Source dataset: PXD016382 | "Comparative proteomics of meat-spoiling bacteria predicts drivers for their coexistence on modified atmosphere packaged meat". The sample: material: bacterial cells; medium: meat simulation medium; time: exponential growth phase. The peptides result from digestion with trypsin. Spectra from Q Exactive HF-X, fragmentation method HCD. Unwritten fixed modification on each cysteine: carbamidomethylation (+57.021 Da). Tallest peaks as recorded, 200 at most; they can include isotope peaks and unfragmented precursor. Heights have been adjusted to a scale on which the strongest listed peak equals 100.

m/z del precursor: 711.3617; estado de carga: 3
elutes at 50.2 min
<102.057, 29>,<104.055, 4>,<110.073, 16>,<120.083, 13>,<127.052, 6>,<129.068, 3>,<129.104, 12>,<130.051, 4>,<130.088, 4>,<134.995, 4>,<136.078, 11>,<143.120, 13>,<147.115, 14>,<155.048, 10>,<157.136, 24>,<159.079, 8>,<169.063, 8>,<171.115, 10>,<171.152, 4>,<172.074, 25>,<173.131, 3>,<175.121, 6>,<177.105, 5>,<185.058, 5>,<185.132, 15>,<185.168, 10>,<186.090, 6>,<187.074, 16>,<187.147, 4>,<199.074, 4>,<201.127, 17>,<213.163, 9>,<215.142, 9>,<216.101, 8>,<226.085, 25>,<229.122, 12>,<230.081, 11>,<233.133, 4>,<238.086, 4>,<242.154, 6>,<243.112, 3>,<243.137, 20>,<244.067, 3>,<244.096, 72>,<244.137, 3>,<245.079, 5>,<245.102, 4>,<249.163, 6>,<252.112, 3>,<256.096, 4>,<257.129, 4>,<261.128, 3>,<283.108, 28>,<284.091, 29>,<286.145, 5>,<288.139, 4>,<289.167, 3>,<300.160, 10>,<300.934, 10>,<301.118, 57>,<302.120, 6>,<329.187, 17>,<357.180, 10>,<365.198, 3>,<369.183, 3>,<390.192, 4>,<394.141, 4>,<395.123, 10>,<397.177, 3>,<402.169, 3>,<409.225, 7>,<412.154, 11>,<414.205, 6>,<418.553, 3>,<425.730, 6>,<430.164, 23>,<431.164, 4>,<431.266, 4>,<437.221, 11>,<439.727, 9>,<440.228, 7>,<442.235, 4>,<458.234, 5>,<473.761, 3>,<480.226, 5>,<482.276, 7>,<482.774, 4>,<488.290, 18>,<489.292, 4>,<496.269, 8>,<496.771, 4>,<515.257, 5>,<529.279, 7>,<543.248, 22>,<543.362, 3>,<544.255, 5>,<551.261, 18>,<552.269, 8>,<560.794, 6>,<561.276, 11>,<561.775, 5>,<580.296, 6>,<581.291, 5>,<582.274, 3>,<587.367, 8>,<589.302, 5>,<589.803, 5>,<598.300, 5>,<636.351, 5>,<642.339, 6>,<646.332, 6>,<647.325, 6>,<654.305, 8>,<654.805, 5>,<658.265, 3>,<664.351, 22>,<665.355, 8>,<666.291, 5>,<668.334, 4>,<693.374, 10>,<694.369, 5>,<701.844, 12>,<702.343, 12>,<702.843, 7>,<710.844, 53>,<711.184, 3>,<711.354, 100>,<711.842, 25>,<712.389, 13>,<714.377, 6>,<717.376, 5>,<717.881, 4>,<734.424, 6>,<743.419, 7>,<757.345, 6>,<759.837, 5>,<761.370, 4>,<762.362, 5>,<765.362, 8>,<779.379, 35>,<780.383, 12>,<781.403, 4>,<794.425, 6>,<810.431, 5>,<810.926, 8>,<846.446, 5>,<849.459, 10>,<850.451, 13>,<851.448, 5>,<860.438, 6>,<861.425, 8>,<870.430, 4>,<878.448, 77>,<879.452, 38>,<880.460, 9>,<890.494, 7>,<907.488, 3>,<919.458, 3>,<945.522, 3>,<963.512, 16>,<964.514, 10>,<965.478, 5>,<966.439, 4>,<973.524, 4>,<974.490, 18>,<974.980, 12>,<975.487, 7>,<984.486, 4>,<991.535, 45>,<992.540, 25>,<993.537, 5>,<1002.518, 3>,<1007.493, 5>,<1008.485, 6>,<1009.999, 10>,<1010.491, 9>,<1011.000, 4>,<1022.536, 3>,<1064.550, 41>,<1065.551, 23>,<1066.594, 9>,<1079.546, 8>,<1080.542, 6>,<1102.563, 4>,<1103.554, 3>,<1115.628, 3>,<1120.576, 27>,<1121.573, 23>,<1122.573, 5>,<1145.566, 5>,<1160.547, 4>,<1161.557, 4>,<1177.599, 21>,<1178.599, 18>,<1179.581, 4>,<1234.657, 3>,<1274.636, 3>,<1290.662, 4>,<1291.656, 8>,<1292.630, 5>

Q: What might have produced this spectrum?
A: LAGNDYAHLGETFTLERPQ
ID confidence: 0.99

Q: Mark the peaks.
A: y2 244.14, y4 529.28, y6 743.42, y7 890.49, y8 991.54, y8^2 496.27, y9 1120.58, y9^2 560.79, y10 1177.60, y10^2 589.30, y12^2 714.38, y17^2 974.49, y18^2 1010.00, b2 185.13, b3 242.15, y1-H2O 129.07, y1-NH3 130.05, y8-H2O 973.52, y9-H2O 1102.56, y10-H2O^2 580.30, y17-H2O^2 965.48, b18-H2O^2 984.49, a2 157.14, imm. E 102.06, imm. H 110.07, imm. F 120.08, imm. Y 136.08, y8^2 13C 496.77, y10^2 13C 589.80, y8 13C 992.54, y8 13C2 993.54, y9 13C 1121.57, y9 13C2 1122.57, y10 13C 1178.60